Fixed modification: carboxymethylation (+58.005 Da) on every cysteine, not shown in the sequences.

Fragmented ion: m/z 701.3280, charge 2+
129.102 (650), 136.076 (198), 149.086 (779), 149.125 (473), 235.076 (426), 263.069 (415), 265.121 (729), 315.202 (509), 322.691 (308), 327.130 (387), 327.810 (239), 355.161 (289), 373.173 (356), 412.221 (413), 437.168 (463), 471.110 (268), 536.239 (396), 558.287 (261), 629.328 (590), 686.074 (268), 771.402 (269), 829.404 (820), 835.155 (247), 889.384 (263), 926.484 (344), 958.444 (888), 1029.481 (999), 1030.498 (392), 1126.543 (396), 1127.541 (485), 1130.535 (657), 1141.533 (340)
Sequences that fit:
1. GDVTAEEAAGAS[Formyl]PAK | 85%
2. none of these | 15%
Modifications: formylation on S12; Elemental formula: C57H92N16O25; Intensity explained: 44%; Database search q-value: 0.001; From protein: MARCKS-related protein (Marcksl1, P28667); Order not shown by the fragments: G1-V3, E7-A8, G10-S12, P13-K15
Interpreted peaks: y1-H2O+ = 129.102; y3+ = 315.202; b4-H2O+ = 355.161; b4+ = 373.173; y4-H2O+ = 412.221; y6+ = 558.287; y7+ = 629.328; y9+ = 829.404; y10+ = 958.444; y11+ = 1029.481; y12+ = 1130.535

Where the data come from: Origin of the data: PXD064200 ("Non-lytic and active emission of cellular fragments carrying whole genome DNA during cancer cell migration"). The sample was prepared from Mus musculus. Cleavage enzyme: trypsin. Recorded on Orbitrap Fusion.